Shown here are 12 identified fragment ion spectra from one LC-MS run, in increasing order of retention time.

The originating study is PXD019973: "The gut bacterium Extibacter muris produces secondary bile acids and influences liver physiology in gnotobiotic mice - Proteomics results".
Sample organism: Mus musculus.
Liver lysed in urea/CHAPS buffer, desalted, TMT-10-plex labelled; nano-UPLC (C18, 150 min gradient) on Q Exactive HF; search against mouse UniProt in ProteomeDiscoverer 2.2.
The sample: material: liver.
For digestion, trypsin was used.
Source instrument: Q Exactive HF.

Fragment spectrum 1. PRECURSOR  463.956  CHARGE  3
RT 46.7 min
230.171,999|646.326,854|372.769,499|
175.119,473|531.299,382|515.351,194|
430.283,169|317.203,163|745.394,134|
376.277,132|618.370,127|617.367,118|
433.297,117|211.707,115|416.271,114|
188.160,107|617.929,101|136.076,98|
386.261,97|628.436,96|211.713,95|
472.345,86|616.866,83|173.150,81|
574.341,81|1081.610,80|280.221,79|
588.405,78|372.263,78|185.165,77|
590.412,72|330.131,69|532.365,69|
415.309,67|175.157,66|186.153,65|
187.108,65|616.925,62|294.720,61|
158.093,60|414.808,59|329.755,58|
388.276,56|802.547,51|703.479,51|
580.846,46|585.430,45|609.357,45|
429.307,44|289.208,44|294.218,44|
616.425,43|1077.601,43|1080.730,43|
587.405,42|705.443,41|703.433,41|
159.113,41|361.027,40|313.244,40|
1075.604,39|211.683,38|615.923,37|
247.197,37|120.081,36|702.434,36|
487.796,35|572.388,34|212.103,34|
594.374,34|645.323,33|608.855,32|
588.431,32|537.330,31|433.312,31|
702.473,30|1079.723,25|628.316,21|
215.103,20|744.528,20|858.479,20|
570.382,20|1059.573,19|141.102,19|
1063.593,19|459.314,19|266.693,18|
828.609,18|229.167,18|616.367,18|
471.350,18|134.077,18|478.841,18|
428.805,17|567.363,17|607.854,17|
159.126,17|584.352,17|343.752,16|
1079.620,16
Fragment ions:
ion	m/z
y1+ +R	175.12
y2++ +K(+229.16)	266.69
y4+ +VI	744.53
y4++	372.77
y5++ +D	430.28
y6++ +D	487.80
y7++ +V	537.33
b1+ +(+229.16)-S	317.20
b2+ +V	416.27
b3+ +D	531.30
b4+ +D	646.33
b5+ +V	745.39
b6+ +I	858.48
y1-NH3+	158.09
y2-NH3+	515.35
y3-NH3+	628.44
b4-H2O+	628.32
a1+	289.21
a2+	388.28
int. VDD	330.13
intact tag	230.17
Proposed peptide: (+229.16)-SVDDVIK(+229.16)R (prob. 99%)

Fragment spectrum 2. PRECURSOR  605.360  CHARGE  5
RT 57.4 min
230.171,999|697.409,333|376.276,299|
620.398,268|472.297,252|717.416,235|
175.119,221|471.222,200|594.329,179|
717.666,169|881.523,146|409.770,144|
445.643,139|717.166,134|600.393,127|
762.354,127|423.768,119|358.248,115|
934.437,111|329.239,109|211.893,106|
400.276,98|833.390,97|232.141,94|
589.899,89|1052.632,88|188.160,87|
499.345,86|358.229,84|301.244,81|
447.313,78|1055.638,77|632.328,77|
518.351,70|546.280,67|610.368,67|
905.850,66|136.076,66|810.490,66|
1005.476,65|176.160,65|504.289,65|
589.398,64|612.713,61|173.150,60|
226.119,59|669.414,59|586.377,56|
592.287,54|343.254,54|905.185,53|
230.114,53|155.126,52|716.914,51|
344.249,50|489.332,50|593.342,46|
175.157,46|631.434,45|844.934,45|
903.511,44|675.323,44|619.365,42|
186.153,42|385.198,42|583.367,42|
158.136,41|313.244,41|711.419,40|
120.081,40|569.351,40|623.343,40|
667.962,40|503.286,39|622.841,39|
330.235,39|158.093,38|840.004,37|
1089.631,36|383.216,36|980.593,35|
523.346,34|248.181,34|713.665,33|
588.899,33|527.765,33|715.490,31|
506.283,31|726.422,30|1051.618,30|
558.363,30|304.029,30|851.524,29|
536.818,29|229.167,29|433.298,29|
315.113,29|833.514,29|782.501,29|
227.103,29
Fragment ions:
ion	m/z
y1+ +K(+229.16)	376.28
y2+ +F	523.35
y3+ +P	620.40
y4++ +K(+229.16)	489.33
y5++ +K(+229.16)	667.96
y5+++	445.64
y8++ +SED	833.51
y10+++ +GL	612.71
y13+++ +PED	726.42
b1+ +(+229.16)-Q	358.23
b2+ +K(+229.16)	715.49
b2++	358.25
b3++ +M	423.77
b4++ +P	472.30
b5++ +E	536.82
b6++ +D	594.33
b7++ +G	622.84
b11++	844.93
a1+	330.24
imm F	120.08
intact tag	230.17
b7++ M+1	623.34
Proposed peptide: (+229.16)-QK(+229.16)MPEDGLSEDK(+229.16)K(+229.16)PFK(+229.16) (prob. 99%)
Apparently also in the isolation window: (+229.16)-LEPQIATASEYAHR/3 at m/z 605.66, with y1+ 175.12, y3+ 383.22, y4+ 546.28, b3+ 569.35, y5+ 675.32, b4+ 697.41, y6+ 762.35, b5+ 810.49, y7+ 833.39, y8+ 934.44, y9+ 1005.48

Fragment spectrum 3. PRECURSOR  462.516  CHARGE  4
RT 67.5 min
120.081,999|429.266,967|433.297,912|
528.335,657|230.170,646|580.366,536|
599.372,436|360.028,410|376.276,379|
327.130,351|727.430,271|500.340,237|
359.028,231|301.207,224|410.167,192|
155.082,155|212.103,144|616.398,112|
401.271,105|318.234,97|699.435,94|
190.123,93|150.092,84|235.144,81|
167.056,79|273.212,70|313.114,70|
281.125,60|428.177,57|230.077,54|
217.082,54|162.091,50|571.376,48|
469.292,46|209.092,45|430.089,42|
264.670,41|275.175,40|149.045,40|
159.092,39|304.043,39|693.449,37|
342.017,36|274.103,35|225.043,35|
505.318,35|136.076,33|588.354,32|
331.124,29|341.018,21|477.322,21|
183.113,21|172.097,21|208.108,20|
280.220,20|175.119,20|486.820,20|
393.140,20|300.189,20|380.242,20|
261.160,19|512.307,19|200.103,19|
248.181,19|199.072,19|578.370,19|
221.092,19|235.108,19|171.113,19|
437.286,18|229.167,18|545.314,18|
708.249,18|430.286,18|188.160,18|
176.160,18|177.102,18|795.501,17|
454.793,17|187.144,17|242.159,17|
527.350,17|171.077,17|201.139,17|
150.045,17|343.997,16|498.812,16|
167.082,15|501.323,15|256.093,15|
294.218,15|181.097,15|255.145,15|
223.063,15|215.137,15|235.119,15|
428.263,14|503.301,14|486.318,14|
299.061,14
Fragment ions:
ion	m/z
y1+ +K(+229.16)	376.28
y2+ +G	433.30
y3+ +F	580.37
y4+ +I	693.45
b1+ +(+229.16)-A	301.21
b2+ +Q	429.27
b3+ +V	528.34
b4+ +A	599.37
b5+ +Q	727.43
a1+	273.21
a2+	401.27
a3+	500.34
a4+	571.38
a5+	699.44
int. PG	155.08
int. VA	171.11
int. TI-CO	187.14
int. DT-H2O	199.07
int. AQ	200.10
int. PGG	212.10
int. TI	215.14
int. DT	217.08
int. GGD	230.08
int. GDT-H2O	256.09
int. IF	261.16
int. GDT	274.10
int. PGGD	327.13
int. GGDT	331.12
int. PGGDT	428.18
imm F	120.08
intact tag	230.17
Proposed peptide: (+229.16)-AQVAQPGGDTIFGK(+229.16) (prob. 99%)

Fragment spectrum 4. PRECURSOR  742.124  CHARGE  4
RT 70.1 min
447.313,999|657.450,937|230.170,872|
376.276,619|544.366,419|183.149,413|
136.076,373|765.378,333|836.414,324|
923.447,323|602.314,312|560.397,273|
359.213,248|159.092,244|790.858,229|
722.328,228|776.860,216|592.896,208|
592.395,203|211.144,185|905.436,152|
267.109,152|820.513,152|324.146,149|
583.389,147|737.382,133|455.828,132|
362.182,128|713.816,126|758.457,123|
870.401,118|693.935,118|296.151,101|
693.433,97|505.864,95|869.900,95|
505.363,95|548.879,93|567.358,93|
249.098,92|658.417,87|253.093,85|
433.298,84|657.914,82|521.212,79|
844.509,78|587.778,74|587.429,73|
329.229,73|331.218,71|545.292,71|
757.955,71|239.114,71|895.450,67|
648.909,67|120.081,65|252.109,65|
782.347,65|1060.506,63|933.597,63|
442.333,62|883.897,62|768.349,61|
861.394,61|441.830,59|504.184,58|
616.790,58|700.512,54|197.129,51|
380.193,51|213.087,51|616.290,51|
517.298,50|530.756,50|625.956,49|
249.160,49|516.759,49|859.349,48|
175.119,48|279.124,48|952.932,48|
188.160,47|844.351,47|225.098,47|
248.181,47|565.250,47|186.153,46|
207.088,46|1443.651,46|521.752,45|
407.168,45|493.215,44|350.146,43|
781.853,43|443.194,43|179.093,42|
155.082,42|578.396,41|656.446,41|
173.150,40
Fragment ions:
ion	m/z
y1+ +K(+229.16)	376.28
y2+ +A	447.31
y3+ +I	560.40
y4+ +P	657.45
y4++	329.23
y5+ +Y	820.51
y6+ +L	933.60
b1+ +(+229.16)-E	359.21
b2+ +W	545.29
b3+ +G	602.31
b4+ +Y	765.38
b5+ +A	836.41
b6+ +S	923.45
b7+ +H	1060.51
b7++	530.76
b8++ +N	587.78
b9++ +G	616.29
b11+ +PD	1443.65
b11++	722.33
b12++ +H	790.86
b13++ +W	883.90
b6-H2O+	905.44
b7-H2O++	521.75
b11-NH3++	713.82
b12-H2O++	781.85
b12-NH3++	782.35
a1+	331.22
a2+	517.30
a4+	737.38
a6+	895.45
int. GP	155.08
int. PI-CO	183.15
int. SH-H2O	207.09
int. PI	211.14
int. PD	213.09
int. SH	225.10
int. HE-CO	239.11
int. HE-H2O	249.10
int. HN	252.11
int. DH	253.09
int. HE	267.11
int. HW-CO	296.15
int. HW	324.15
int. PDH	350.15
int. HEL-H2O	362.18
int. HEL	380.19
int. WGY	407.17
imm Y	136.08
imm W	159.09
intact tag	230.17
b9++ M+1	616.79
Proposed peptide: (+229.16)-EWGYASHNGPDHWHELYPIAK(+229.16) (prob. 99%)

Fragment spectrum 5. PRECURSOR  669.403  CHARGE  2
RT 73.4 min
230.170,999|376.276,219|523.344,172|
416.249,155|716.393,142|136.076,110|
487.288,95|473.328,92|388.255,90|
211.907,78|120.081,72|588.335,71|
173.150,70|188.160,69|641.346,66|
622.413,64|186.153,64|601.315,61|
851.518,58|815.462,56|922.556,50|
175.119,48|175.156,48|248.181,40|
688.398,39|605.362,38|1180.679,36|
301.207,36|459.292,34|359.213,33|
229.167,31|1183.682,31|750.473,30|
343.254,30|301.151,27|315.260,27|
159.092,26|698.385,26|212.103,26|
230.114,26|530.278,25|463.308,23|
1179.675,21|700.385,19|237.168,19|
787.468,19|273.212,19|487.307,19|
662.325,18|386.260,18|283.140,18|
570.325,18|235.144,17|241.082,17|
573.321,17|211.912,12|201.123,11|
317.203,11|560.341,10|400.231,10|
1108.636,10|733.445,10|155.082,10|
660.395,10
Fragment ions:
ion	m/z
y1+ +K(+229.16)	376.28
y2+ +F	523.34
y3+ +V	622.41
y4+ +Q	750.47
y5+ +T	851.52
y6+ +A	922.56
b1+ +(+229.16)-W	416.25
b2+ +A	487.29
b3+ +T	588.34
b4+ +Q	716.39
b5+ +V	815.46
y4-NH3+	733.45
b3-H2O+	570.33
b4-H2O+	698.39
a1+	388.26
a2+	459.29
a3+	560.34
a4+	688.40
a5+	787.47
parent-H2O++	660.40
int. ATQ-H2O	283.14
int. ATQ	301.15
imm F	120.08
imm W	159.09
intact tag	230.17
Proposed peptide: (+229.16)-WATQVFK(+229.16) (prob. 99%)

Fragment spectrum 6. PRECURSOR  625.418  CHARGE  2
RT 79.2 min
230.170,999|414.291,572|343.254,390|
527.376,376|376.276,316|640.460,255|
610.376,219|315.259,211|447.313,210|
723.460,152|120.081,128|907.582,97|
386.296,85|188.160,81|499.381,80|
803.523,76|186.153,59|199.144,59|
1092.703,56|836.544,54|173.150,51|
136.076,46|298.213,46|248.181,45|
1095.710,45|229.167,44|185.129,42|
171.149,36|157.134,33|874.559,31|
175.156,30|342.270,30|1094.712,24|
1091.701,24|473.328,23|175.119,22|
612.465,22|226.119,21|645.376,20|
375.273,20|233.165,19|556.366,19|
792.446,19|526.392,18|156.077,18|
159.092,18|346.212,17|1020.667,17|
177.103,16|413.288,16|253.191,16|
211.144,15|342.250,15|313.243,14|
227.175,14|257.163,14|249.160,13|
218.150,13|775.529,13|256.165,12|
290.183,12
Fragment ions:
ion	m/z
y1+ +K(+229.16)	376.28
y2+ +A	447.31
y3+ +Y	610.38
y4+ +L	723.46
y5+ +I	836.54
y6+ +A	907.58
b1+ +(+229.16)-L	343.25
b2+ +A	414.29
b3+ +I	527.38
b4+ +L	640.46
b5+ +Y	803.52
b6+ +A	874.56
a1+	315.26
a2+	386.30
a3+	499.38
a4+	612.47
a5+	775.53
int. AI-CO	157.13
int. AI	185.13
int. IL	227.18
int. AIL	298.21
imm Y	136.08
intact tag	230.17
Proposed peptide: (+229.16)-LAILYAK(+229.16) (prob. 99%)

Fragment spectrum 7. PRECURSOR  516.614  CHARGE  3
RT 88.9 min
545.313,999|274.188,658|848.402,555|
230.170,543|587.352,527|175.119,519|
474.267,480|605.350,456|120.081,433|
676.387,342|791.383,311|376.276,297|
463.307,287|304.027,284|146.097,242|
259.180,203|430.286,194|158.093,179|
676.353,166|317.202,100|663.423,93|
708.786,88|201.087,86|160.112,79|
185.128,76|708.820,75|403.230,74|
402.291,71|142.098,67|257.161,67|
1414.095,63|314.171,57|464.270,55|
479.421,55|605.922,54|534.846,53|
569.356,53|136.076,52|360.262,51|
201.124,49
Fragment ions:
ion	m/z
y1+ +R	175.12
y2+ +V	274.19
y3+ +E	403.23
y4+ +A	474.27
y5+ +I	587.35
b1+ +(+229.16)-S	317.20
b2+ +L	430.29
b3+ +D	545.31
b4+ +M	676.35
b5+ +D	791.38
b6+ +G	848.40
y1-NH3+	158.09
y2-NH3+	257.16
a2+	402.29
int. IA	185.13
int. AE	201.09
int. IAE	314.17
intact tag	230.17
Proposed peptide: (+229.16)-SLDMDGIIAEVR (prob. 99%)

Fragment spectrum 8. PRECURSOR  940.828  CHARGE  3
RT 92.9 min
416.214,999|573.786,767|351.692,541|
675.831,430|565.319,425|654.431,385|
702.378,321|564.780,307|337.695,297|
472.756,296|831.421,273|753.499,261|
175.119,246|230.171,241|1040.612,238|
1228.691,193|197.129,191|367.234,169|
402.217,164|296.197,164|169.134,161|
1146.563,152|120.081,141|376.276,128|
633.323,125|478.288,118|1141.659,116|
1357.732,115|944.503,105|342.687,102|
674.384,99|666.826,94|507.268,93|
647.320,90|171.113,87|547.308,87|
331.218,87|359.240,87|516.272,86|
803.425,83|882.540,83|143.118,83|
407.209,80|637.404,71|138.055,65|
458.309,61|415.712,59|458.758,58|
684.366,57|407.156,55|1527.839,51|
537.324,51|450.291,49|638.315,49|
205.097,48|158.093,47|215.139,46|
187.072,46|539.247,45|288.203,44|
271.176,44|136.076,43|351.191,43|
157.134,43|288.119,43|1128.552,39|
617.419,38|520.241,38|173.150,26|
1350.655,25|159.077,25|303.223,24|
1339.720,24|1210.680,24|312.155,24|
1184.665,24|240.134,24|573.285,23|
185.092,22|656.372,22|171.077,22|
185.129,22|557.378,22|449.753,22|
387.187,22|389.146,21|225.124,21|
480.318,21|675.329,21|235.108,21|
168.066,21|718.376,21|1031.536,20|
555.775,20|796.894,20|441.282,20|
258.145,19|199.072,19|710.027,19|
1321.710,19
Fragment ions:
ion	m/z
y1+ +R	175.12
y2+ +I	288.20
y3+ +A	359.24
y4+ +V	458.31
y5+ +V	557.38
y6+ +P	654.43
y7+ +V	753.50
y8+ +E	882.54
y10+ +TG	1040.61
y11+ +T	1141.66
y12+ +S	1228.69
y13+ +E	1357.73
y15+ +GL	1527.84
b1+ +(+229.16)-T	331.22
b2+ +F	478.29
b3+ +S	565.32
b4+ +H	702.38
b4++	351.69
b5+ +E	831.42
b5++	416.21
b6+ +L	944.50
b6++	472.76
b7+ +S	1031.54
b7++	516.27
b8+ +D	1146.56
b8++	573.79
b9++ +F	647.32
b10+ +G	1350.66
b10++	675.83
b12++ +LE	796.89
y1-NH3+	158.09
y2-NH3+	271.18
y4-NH3+	441.28
y6-NH3+	637.40
y12-H2O+	1210.68
y13-H2O+	1339.72
b3-H2O+	547.31
b4-H2O+	684.37
b4-H2O++	342.69
b5-H2O++	407.21
b7-H2O++	507.27
b8-H2O+	1128.55
b8-H2O++	564.78
b9-H2O++	638.32
b10-H2O++	666.83
a1+	303.22
a2+	450.29
a3+	537.32
a4+	674.38
a5+	803.43
int. GL-CO	143.12
int. AI-CO	157.13
int. TG	159.08
int. VP-CO	169.13
int. GL	171.11
int. AI	185.13
int. GE	187.07
int. VP	197.13
int. FG	205.10
int. FS	235.11
int. TGE	288.12
int. VPV	296.20
int. PVVA	367.23
int. GLES	387.19
int. SDFG	407.16
int. PVVAI	480.32
imm F	120.08
intact tag	230.17
Proposed peptide: (+229.16)-TFSHELSDFGLESTTGEVPVVAIR (prob. 99%)

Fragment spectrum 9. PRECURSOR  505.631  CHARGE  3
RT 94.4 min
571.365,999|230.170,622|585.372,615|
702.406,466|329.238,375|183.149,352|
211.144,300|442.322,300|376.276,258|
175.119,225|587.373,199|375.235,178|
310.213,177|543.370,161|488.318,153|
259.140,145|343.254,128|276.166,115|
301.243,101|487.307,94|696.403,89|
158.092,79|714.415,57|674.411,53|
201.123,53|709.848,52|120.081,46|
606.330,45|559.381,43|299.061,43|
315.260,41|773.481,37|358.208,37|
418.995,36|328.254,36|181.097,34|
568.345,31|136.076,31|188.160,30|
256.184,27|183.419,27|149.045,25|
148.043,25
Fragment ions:
ion	m/z
y1+ +R	175.12
y2+ +T	276.17
y3+ +V	375.24
y4+ +L	488.32
y5+ +P	585.37
y6+ +E	714.42
b1+ +(+229.16)-V	329.24
b2+ +L	442.32
b3+ +E	571.37
b4+ +M	702.41
y1-NH3+	158.09
y2-NH3+	259.14
y3-NH3+	358.21
y5-NH3+	568.35
y6-H2O+	696.40
a1+	301.24
a3+	543.37
a4+	674.41
int. PL-CO	183.15
int. VT	201.12
int. PL	211.14
int. PLV	310.21
intact tag	230.17
Proposed peptide: (+229.16)-VLEMVEPLVTR (prob. 99%)

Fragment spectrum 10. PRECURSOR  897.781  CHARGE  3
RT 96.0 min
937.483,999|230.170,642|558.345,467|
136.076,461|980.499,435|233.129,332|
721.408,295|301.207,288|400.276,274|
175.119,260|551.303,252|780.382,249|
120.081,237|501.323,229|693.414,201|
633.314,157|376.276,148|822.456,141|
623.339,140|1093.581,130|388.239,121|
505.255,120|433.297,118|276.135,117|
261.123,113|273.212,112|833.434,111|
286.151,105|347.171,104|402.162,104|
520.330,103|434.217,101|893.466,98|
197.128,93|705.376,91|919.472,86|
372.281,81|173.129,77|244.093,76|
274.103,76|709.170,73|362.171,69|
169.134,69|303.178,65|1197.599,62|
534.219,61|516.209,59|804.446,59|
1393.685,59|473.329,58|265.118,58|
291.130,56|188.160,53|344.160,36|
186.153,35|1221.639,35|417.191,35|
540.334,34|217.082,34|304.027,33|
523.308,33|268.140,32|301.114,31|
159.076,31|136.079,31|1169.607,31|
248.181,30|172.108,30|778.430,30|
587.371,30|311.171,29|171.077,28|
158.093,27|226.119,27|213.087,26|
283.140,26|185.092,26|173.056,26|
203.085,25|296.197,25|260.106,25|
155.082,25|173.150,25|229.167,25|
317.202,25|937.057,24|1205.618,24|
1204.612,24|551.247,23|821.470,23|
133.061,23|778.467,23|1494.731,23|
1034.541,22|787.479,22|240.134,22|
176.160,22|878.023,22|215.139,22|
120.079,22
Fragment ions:
ion	m/z
y1+ +R	175.12
y2+ +Q	303.18
y3+ +M	434.22
y4+ +A	505.26
y5+ +Q	633.31
y6+ +F	780.38
y7+ +L	893.47
y8+ +S	980.50
y9+ +I	1093.58
y10+ +Q	1221.64
y12+ +GD	1393.69
y13+ +T	1494.73
b1+ +(+229.16)-A	301.21
b2+ +V	400.28
b3+ +T	501.32
b4+ +G	558.35
b5+ +Y	721.41
b6+ +T	822.46
b7+ +D	937.48
b8+ +P	1034.54
b9+ +Y	1197.60
y1-NH3+	158.09
y2-NH3+	286.15
y3-NH3+	417.19
y10-NH3+	1204.61
b4-H2O+	540.33
b6-H2O+	804.45
b7-H2O+	919.47
a1+	273.21
a2+	372.28
a3+	473.33
a5+	693.41
a9+	1169.61
int. TG	159.08
int. GD	173.06
int. DP-CO	185.09
int. AM	203.09
int. DP	213.09
int. TD	217.08
int. PY-CO	233.13
int. DQ	244.09
int. MQ	260.11
int. PY	261.12
int. YT	265.12
int. TGD	274.10
int. FQ	276.14
int. GDQ	301.11
int. PYT-H2O	344.16
int. FQA	347.17
int. PYT	362.17
int. TGDQ	402.16
int. PYTGD	534.22
imm F	120.08
imm Y	136.08
intact tag	230.17
y10-NH3+ M+1	1205.62
Proposed peptide: (+229.16)-AVTGYTDPYTGDQISLFQAMQR (prob. 99%)

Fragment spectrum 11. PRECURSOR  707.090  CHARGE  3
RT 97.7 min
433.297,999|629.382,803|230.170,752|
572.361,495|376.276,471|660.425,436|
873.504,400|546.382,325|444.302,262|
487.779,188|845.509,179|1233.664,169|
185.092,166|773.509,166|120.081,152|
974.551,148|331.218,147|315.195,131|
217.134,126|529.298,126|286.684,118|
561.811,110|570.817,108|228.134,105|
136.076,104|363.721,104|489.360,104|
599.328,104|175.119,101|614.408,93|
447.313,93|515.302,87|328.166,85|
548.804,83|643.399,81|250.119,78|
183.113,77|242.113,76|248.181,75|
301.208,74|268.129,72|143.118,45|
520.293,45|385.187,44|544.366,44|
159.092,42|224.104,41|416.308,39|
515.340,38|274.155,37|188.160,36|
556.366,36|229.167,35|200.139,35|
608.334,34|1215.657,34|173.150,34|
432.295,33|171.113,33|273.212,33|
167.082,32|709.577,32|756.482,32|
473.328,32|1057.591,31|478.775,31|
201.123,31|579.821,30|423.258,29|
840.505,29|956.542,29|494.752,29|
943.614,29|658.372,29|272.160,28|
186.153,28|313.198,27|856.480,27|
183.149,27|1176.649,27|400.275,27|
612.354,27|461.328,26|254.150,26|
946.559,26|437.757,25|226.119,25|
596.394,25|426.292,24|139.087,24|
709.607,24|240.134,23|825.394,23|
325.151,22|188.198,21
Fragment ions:
ion	m/z
y1+ +K(+229.16)	376.28
y2+ +G	433.30
y3+ +L	546.38
y4+ +N	660.43
y5+ +L	773.51
y7+ +GL	943.61
b1+ +(+229.16)-T	331.22
b2+ +L	444.30
b3+ +Q	572.36
b4+ +G	629.38
b6+ +PF	873.50
b7+ +T	974.55
b9+ +TT	1176.65
b10+ +G	1233.66
y4-NH3+	643.40
y5-NH3+	756.48
b2-H2O+	426.29
b4-NH3+	612.35
b6-NH3+	856.48
b7-H2O+	956.54
b8-H2O+	1057.59
b10-H2O+	1215.66
a2+	416.31
a3+	544.37
a6+	845.51
a7+	946.56
int. GL-CO	143.12
int. GL	171.11
int. LN-CO	200.14
int. LN	228.13
int. TGL-H2O	254.15
int. TGL	272.16
imm F	120.08
intact tag	230.17
Proposed peptide: (+229.16)-TLQGPFTTTGLLNLGK(+229.16) (prob. 99%)

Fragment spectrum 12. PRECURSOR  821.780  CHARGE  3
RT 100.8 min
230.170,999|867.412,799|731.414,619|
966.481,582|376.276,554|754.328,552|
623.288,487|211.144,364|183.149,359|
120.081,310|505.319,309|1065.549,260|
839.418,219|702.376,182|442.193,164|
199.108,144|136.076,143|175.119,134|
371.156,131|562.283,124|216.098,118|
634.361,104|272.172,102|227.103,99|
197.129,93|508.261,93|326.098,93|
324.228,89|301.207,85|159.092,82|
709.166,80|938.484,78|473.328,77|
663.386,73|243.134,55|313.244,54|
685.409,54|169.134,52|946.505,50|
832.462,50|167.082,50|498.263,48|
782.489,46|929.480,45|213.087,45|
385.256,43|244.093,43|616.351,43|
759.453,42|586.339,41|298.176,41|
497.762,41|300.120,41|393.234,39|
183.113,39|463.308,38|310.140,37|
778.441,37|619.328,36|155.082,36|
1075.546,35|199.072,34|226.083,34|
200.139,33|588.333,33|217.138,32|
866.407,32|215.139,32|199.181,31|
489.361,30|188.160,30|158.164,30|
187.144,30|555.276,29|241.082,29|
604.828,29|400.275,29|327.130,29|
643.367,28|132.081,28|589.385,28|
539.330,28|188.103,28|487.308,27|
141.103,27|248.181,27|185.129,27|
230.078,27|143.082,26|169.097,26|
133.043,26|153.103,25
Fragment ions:
ion	m/z
y1+ +K(+229.16)	376.28
y2+ +E	505.32
y3+ +E	634.36
y4+ +P	731.41
y5+ +T	832.46
y6+ +N	946.51
y7+ +E	1075.55
b1+ +(+229.16)-Y	393.23
b2+ +D	508.26
b3+ +D	623.29
b4+ +M	754.33
b5+ +L	867.41
b6+ +V	966.48
b7+ +V	1065.55
y2-H2O+	487.31
y3-H2O+	616.35
y6-NH3+	929.48
a5+	839.42
a6+	938.48
int. VP-CO	169.13
int. PI-CO	183.15
int. NT-CO	188.10
int. VP	197.13
int. TP	199.11
int. PI	211.14
int. IE-CO	215.14
int. NT	216.10
int. EN-H2O	226.08
int. PE	227.10
int. IE	243.13
int. EN	244.09
int. PII	324.23
int. ENTP	442.19
imm Y	136.08
intact tag	230.17
Proposed peptide: (+229.16)-YDDMLVVPIIENTPEEK(+229.16) (prob. 90%)